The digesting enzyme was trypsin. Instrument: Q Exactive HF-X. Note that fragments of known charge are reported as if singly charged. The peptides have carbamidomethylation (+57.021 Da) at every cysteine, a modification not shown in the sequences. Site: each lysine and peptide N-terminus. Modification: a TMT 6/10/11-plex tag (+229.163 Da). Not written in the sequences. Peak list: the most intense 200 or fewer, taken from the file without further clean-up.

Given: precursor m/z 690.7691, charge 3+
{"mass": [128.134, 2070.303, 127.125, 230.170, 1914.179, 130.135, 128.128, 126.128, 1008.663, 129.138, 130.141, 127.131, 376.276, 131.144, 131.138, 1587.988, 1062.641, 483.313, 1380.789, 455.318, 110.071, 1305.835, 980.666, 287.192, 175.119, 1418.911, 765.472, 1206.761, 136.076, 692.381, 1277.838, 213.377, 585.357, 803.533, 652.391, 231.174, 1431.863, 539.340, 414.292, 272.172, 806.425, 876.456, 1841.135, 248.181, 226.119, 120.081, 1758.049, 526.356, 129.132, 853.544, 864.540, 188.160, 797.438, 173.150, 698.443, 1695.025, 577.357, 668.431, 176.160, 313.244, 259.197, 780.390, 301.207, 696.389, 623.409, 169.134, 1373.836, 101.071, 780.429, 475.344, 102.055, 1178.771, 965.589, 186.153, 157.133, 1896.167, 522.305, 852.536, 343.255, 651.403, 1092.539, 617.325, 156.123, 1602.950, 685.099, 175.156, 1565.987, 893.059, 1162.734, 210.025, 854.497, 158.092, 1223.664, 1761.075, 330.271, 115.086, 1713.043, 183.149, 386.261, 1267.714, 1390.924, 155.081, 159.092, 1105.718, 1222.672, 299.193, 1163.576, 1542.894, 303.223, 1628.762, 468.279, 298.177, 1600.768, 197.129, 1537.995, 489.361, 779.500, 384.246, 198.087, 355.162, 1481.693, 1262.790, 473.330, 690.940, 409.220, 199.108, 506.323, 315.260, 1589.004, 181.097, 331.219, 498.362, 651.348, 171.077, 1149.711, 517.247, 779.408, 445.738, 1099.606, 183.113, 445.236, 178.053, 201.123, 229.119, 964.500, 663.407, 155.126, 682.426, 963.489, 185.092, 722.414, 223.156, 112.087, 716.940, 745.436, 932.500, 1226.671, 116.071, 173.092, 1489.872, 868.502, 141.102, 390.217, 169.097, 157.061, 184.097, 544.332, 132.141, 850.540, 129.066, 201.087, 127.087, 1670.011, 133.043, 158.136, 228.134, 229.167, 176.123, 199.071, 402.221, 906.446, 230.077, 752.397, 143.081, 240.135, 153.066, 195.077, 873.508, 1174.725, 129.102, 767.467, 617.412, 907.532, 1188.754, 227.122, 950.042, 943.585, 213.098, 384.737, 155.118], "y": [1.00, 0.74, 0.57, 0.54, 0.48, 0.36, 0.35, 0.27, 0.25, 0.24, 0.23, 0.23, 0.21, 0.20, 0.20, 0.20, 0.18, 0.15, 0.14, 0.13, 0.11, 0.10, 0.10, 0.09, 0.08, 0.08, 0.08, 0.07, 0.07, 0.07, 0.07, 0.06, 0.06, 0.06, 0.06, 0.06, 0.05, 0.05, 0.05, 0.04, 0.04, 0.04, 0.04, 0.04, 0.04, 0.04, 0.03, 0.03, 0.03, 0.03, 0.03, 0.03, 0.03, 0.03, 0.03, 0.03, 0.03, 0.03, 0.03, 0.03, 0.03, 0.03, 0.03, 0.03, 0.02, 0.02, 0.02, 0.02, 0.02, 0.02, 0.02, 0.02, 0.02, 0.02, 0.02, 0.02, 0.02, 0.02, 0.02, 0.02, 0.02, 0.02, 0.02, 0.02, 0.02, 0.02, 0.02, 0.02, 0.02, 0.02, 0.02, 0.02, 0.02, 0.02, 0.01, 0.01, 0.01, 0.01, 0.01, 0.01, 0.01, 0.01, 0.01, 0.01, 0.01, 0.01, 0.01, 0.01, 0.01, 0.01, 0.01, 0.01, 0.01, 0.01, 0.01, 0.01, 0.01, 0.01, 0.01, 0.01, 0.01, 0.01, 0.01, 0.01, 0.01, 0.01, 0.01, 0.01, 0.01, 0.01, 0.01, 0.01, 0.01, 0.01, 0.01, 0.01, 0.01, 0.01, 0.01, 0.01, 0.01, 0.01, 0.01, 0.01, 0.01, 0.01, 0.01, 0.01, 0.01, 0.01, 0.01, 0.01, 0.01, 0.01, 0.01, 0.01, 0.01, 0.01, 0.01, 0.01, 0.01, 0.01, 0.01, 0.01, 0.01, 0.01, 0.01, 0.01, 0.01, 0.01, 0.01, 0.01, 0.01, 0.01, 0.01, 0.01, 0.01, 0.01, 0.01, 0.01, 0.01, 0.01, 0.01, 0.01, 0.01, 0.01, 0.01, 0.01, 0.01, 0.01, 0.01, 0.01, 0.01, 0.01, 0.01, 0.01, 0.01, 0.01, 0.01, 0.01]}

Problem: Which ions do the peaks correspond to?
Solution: E immonium (102.055), F immonium (120.081), reporter (126.128), reporter (127.125), reporter (127.131), reporter (128.128), reporter (128.134), reporter (129.132), reporter (129.138), reporter (130.135), reporter (130.141), reporter (131.138), reporter (131.144), reporter iso1 (132.141), cleaved tag (230.170), cleaved tag iso1 (231.174), a1 (259.197), b1 (287.192), int(PTV) (298.177), y1 (376.276), b2 (384.246), a3 (455.318), b3 (483.313), int(PAK) (526.356), a5 (623.409), b5 (651.403), y3 (652.391), prec-NH3³⁺ (685.099), y4 (765.472), y5 (864.540), y6 (965.589), a6 (980.666), b6 (1008.663), y7 (1062.641), b7 (1105.718), a8 (1178.771), b8-H2O (1188.754), b8 (1206.761), a9 (1277.838), b9 (1305.835), a10 (1390.924), b10 (1418.911), a11 (1537.995), b11 (1565.987), y10 (1587.988), y10 iso1 (1589.004), b12 (1695.025), prec (2070.303)

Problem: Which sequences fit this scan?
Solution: GPVPAKPTVLFEK (confidence 99%)

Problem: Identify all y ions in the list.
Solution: y1, y3, y4, y5, y6, y7 and y10.